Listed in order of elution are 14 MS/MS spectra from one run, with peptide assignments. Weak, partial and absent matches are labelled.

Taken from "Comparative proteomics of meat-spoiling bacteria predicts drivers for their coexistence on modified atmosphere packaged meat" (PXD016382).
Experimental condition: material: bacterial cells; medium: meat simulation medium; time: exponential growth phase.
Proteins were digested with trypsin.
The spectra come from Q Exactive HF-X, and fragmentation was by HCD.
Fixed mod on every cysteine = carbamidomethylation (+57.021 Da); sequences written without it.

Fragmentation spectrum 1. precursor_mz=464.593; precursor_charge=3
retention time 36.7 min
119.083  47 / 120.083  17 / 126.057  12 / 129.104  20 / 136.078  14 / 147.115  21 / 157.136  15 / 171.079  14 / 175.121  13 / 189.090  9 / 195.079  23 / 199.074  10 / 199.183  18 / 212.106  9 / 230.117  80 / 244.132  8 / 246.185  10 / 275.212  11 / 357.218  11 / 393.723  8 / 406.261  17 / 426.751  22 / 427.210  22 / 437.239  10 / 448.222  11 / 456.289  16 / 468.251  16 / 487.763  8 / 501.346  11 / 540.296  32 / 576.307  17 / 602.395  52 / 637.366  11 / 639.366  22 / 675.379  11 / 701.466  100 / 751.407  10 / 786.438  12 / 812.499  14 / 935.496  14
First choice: ILETPYVGEDKK
Probability: 90%
Peaks accounted for:
m/z 129.10: y1-H2O
m/z 136.08: Imm-Y
m/z 147.12: y1
m/z 199.18: a2
m/z 275.21: y2
m/z 468.25: y8²⁺
m/z 576.31: y5
m/z 675.38: y6
m/z 935.50: y8

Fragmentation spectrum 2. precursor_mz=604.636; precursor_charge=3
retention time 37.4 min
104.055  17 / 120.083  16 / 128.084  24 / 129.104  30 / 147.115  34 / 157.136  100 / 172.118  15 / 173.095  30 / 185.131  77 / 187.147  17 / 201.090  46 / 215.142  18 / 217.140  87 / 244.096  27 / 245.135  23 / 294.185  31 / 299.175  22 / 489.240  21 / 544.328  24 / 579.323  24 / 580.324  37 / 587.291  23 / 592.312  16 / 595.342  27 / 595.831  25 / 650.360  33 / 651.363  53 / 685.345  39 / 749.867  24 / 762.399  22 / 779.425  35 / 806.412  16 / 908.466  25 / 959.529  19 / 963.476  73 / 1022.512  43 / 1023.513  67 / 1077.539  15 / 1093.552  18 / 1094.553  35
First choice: AEIEGEMGQSHVGLQAR
Probability: 90%
Peaks accounted for:
m/z 104.06: Imm-M
m/z 173.10: a2
m/z 201.09: b2
m/z 544.33: y5
m/z 592.31: y11²⁺
m/z 685.35: y13²⁺
m/z 749.87: y14²⁺
m/z 806.41: y15²⁺

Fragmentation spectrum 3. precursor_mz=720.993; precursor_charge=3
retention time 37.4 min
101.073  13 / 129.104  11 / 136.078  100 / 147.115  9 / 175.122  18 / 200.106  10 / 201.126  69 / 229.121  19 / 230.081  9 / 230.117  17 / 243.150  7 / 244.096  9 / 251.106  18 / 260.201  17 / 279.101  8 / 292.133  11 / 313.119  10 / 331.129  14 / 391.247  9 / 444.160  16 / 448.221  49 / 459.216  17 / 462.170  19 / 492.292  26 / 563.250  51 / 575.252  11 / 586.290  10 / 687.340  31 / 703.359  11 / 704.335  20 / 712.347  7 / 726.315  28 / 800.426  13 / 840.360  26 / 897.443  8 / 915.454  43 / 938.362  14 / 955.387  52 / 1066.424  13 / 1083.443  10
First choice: DINKDTIDYQDNYDGSER
Probability: 99%
Peaks accounted for:
m/z 101.07: Imm-Q
m/z 136.08: Imm-Y
m/z 175.12: y1
m/z 201.13: a2
m/z 229.12: b2
m/z 230.08: int. DN
m/z 243.15: int. NK
m/z 244.10: int. QD
m/z 251.11: int. DY-CO
m/z 279.10: int. DY
m/z 292.13: int. YQ
m/z 448.22: y4
m/z 563.25: y5
m/z 586.29: b5
m/z 687.34: b6
m/z 726.32: y6
m/z 800.43: b7
m/z 840.36: y7
m/z 897.44: b8-H2O
m/z 915.45: b8
m/z 938.36: y8-NH3
m/z 955.39: y8
m/z 1066.42: y9-NH3
m/z 1083.44: y9

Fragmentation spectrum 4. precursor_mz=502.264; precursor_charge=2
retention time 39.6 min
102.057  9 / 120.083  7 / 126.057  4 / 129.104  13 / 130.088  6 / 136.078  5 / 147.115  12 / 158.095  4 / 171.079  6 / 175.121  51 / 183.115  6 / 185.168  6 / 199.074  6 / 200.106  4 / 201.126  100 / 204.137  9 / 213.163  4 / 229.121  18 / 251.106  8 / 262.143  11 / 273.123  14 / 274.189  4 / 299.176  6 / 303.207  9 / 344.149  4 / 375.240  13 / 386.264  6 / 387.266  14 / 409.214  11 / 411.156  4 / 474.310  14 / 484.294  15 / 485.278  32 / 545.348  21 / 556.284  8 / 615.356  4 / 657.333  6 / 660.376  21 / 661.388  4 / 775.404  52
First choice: DLDDAVTVR
Probability: 99%
Peaks accounted for:
m/z 158.10: y1-NH3
m/z 175.12: y1
m/z 201.13: a2
m/z 229.12: b2
m/z 274.19: y2
m/z 344.15: b3
m/z 375.24: y3
m/z 474.31: y4
m/z 545.35: y5
m/z 660.38: y6
m/z 775.40: y7

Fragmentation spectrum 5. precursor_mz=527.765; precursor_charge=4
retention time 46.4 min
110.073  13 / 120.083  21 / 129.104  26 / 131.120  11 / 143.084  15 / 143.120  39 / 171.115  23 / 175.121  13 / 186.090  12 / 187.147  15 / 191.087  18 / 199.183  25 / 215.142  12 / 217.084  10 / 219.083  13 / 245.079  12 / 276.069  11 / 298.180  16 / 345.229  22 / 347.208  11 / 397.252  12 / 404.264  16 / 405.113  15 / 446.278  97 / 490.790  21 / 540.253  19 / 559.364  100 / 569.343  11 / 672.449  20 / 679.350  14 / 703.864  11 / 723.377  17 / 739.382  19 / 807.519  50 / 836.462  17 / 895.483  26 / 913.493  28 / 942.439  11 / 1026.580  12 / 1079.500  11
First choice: ICDEIATLIHANENHETK
Probability: 60%
Peaks accounted for:
m/z 110.07: Imm-H
m/z 129.10: y1-H2O
m/z 540.25: y9²⁺
m/z 703.86: y12²⁺
m/z 739.38: y13²⁺
m/z 942.44: y8
m/z 1079.50: y9

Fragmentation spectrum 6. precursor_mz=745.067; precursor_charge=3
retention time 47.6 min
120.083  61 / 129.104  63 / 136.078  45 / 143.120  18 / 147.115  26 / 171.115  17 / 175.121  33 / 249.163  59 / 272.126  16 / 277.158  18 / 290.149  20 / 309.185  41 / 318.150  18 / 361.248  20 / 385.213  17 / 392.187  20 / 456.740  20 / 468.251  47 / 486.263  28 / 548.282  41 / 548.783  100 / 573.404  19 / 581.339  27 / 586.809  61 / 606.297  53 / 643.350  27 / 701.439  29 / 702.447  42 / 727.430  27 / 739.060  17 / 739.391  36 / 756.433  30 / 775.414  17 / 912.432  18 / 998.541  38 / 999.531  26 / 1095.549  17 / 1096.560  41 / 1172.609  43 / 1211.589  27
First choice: KAADTGVLFGTPTEHEITFAK
Probability: 60%
Peaks accounted for:
m/z 120.08: Imm-F
m/z 129.10: y1-H2O
m/z 147.12: y1
m/z 586.81: y10²⁺
m/z 643.35: b7
m/z 739.06: parent-H2O³⁺
m/z 739.39: parent-NH3³⁺
m/z 756.43: b8
m/z 1172.61: y10

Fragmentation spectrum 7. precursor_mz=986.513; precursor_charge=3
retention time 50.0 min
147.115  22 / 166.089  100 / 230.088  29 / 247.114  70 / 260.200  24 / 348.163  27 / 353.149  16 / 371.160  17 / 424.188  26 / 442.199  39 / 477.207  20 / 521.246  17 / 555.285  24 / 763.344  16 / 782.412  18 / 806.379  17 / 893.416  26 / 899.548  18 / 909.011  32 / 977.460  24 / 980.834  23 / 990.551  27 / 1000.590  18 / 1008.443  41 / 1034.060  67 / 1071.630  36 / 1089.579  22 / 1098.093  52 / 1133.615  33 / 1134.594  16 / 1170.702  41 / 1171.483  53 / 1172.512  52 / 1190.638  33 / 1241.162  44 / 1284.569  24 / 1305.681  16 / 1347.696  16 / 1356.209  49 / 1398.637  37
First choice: VM(ox)TETNAQSYSFNNAIVATGSRPIEIK
Probability: 99%
Peaks accounted for:
m/z 147.12: y1
m/z 247.11: b2
m/z 260.20: y2
m/z 348.16: b3
m/z 477.21: b4
m/z 763.34: b7
m/z 899.55: y8
m/z 909.01: y17²⁺
m/z 980.83: parent-NH3³⁺
m/z 990.55: y18²⁺
m/z 1000.59: y9
m/z 1034.06: y19²⁺
m/z 1071.63: y10
m/z 1089.58: y20-NH3²⁺
m/z 1098.09: y20²⁺
m/z 1133.62: y21²⁺
m/z 1170.70: y11
m/z 1190.64: y22²⁺
m/z 1241.16: y23²⁺
m/z 1305.68: y24²⁺
m/z 1347.70: y25-NH3²⁺
m/z 1356.21: y25²⁺
Probably co-isolated: ETGTALNLYDSGDIDQMK, charge 2, m/z 985.97; its peaks: y4 521.25, y7 806.38, y8 893.42, y9 1008.44, y12 1398.64

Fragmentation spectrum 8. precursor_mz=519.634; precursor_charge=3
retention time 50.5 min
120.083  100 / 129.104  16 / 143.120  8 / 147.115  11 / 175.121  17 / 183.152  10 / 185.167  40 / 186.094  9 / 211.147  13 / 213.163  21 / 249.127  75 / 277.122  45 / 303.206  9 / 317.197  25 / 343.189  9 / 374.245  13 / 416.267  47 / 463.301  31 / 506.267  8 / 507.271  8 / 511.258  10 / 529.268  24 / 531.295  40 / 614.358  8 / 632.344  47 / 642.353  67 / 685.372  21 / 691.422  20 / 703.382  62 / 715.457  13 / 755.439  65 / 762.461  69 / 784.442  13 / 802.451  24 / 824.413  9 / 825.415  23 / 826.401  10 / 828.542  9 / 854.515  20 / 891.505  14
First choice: KGDLDILVATDVAAR
Probability: 99%
Peaks accounted for:
m/z 175.12: y1
m/z 185.17: int. LV-CO
m/z 213.16: int. LV
m/z 317.20: y3
m/z 343.19: y7-H2O²⁺
m/z 416.27: y4
m/z 511.26: b5-H2O
m/z 529.27: b5
m/z 531.30: y5
m/z 614.36: a6
m/z 632.34: y6
m/z 642.35: b6
m/z 685.37: y7-H2O
m/z 703.38: y7
m/z 755.44: b7
m/z 784.44: y8-H2O
m/z 802.45: y8
m/z 854.52: b8
Probably co-isolated: FEAGFIAGVK, charge 2, m/z 519.79; its peaks: y1 147.12, b2 277.12, y3 303.21, y4 374.25, y7 691.42, y8 762.46, y9 891.51

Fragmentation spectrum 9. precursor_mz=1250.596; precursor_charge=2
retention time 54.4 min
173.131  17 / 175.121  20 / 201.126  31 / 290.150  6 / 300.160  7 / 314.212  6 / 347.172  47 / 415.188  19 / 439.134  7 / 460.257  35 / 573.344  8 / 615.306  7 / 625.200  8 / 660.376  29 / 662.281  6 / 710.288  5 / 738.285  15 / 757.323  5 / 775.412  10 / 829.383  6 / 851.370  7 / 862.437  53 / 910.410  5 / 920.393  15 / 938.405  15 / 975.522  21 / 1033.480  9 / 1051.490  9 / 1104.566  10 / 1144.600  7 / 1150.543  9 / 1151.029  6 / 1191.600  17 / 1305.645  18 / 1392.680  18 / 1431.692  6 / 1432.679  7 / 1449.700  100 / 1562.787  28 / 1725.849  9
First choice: TVIGEDCYIGSNSEISDSILGDR
Probability: 99%
Peaks accounted for:
m/z 173.13: a2
m/z 175.12: y1
m/z 201.13: b2
m/z 290.15: y2
m/z 300.16: int. IGE
m/z 314.21: b3
m/z 347.17: y3
m/z 415.19: int. IGED
m/z 439.13: int. DCY
m/z 460.26: y4
m/z 573.34: y5
m/z 615.31: b6
m/z 660.38: y6
m/z 757.32: b7-H2O
m/z 862.44: y8
m/z 910.41: a8
m/z 920.39: b8-H2O
m/z 938.41: b8
m/z 975.52: y9
m/z 1033.48: b9-H2O
m/z 1051.49: b9
m/z 1104.57: y10
m/z 1150.54: y21²⁺
m/z 1191.60: y11
m/z 1305.65: y12
m/z 1392.68: y13
m/z 1431.69: y14-H2O
m/z 1432.68: y14-NH3
m/z 1449.70: y14
m/z 1562.79: y15
m/z 1725.85: y16

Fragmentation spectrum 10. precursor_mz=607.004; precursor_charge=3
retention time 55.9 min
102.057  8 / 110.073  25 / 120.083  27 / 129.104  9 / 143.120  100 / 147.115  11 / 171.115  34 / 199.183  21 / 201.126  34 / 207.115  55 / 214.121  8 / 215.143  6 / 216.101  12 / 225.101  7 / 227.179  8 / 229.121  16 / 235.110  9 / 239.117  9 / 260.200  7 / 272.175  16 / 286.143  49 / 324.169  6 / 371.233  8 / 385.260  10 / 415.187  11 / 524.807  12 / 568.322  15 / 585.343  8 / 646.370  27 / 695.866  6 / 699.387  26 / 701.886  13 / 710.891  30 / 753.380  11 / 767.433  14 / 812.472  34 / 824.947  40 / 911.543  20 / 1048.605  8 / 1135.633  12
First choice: GIDIEGVSHVINAEIPR
Probability: 99%
Peaks accounted for:
m/z 102.06: Imm-E
m/z 110.07: Imm-H
m/z 143.12: a2
m/z 171.12: b2
m/z 201.13: int. ID-CO
m/z 225.10: int. SH
m/z 229.12: int. ID
m/z 272.18: y2
m/z 286.14: b3
m/z 324.17: int. VSH
m/z 385.26: y3
m/z 415.19: int. DIEG
m/z 524.81: y9²⁺
m/z 568.32: y10²⁺
m/z 585.34: y5
m/z 646.37: y12²⁺
m/z 699.39: y6
m/z 701.89: y13-H2O²⁺
m/z 710.89: y13²⁺
m/z 767.43: y14²⁺
m/z 812.47: y7
m/z 824.95: y15²⁺
m/z 911.54: y8
m/z 1048.61: y9
m/z 1135.63: y10

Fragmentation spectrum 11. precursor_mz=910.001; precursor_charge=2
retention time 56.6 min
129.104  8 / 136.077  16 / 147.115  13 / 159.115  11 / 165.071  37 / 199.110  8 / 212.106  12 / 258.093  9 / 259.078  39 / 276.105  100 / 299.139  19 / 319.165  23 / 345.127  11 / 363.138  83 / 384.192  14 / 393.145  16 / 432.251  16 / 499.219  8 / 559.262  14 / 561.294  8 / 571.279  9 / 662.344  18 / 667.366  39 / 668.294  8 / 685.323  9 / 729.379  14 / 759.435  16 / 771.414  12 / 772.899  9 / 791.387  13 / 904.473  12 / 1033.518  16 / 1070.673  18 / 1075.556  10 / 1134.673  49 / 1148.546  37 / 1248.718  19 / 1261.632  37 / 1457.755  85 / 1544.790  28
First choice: SVDPTANPYLAM(ox)AVLLK
Probability: 90%
Peaks accounted for:
m/z 129.10: y1-H2O
m/z 136.08: Imm-Y
m/z 147.12: y1
m/z 159.12: a2
m/z 571.28: b6
m/z 668.29: b7-NH3
m/z 685.32: b7
m/z 759.44: y14²⁺
m/z 1070.67: y10-CH4SO
m/z 1134.67: y10
m/z 1248.72: y11

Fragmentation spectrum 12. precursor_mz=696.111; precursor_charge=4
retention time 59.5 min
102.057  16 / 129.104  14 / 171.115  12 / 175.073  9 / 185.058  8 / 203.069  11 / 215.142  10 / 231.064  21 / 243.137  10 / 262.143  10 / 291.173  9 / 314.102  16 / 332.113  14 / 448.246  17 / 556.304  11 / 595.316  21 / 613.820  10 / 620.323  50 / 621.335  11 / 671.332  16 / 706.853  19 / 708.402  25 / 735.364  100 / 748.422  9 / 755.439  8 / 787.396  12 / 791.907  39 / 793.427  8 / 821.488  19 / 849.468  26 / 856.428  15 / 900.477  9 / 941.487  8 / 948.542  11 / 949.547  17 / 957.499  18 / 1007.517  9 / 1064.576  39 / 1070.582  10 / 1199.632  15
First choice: DSEIDKVLGLELGADDYVTKPFSNR
Probability: 99%
Peaks accounted for:
m/z 102.06: Imm-E
m/z 171.12: int. LG
m/z 175.07: a2
m/z 185.06: b2-H2O
m/z 203.07: b2
m/z 215.14: int. EI-CO
m/z 231.06: int. DD
m/z 243.14: int. EI
m/z 314.10: b3-H2O
m/z 332.11: b3
m/z 556.30: y9²⁺
m/z 613.82: y10²⁺
m/z 620.32: y5
m/z 671.33: y11²⁺
m/z 706.85: y12²⁺
m/z 735.36: y13²⁺
m/z 748.42: y6
m/z 787.40: b7
m/z 791.91: y14²⁺
m/z 849.47: y7
m/z 856.43: y15²⁺
m/z 900.48: b8
m/z 941.49: y17²⁺
m/z 948.54: y8
m/z 957.50: b9
m/z 1070.58: b10
m/z 1199.63: b11

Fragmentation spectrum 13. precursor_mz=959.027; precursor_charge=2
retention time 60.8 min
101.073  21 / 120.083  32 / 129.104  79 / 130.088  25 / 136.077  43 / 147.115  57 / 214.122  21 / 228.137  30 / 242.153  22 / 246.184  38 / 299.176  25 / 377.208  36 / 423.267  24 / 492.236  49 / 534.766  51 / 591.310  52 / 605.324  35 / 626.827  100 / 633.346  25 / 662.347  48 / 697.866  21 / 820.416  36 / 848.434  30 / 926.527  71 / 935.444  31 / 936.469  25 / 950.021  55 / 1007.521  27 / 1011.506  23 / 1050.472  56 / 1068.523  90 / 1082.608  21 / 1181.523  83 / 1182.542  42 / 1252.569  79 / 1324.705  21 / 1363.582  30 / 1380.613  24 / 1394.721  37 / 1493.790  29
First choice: KPISEELIAEIEGFDVK
Probability: 90%
Peaks accounted for:
m/z 120.08: Imm-F
m/z 129.10: y1-H2O
m/z 130.09: y1-NH3
m/z 147.12: y1
m/z 246.18: y2
m/z 936.47: y8
m/z 950.02: parent-H2O²⁺
m/z 1007.52: y9

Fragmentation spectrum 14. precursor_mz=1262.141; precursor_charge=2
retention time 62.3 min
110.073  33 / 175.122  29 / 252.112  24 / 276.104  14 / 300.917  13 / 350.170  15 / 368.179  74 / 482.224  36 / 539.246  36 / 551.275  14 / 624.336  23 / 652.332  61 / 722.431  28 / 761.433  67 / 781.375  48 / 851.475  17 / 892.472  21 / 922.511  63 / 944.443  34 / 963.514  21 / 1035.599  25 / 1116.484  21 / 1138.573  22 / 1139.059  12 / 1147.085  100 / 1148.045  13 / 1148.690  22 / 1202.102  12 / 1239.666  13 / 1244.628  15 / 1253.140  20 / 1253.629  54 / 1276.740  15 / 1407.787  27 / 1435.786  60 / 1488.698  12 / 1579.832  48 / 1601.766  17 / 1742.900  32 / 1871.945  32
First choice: MVHNGIEYGDMQLIAESYALLR
Probability: 99%
Peaks accounted for:
m/z 110.07: Imm-H
m/z 175.12: y1
m/z 252.11: int. HN
m/z 350.17: b3-H2O
m/z 368.18: b3
m/z 482.22: b4
m/z 539.25: b5
m/z 624.34: a6
m/z 652.33: b6
m/z 722.43: y6
m/z 781.38: b7
m/z 851.48: y7
m/z 922.51: y8
m/z 944.44: b8
m/z 1035.60: y9
m/z 1116.48: b10
m/z 1138.57: y20-NH3²⁺
m/z 1147.09: y20²⁺
m/z 1148.69: y10
m/z 1253.14: parent-H2O²⁺
m/z 1253.63: parent-NH3²⁺
m/z 1276.74: y11
m/z 1407.79: y12
m/z 1579.83: y14
m/z 1601.77: b14
m/z 1742.90: y15
m/z 1871.95: y16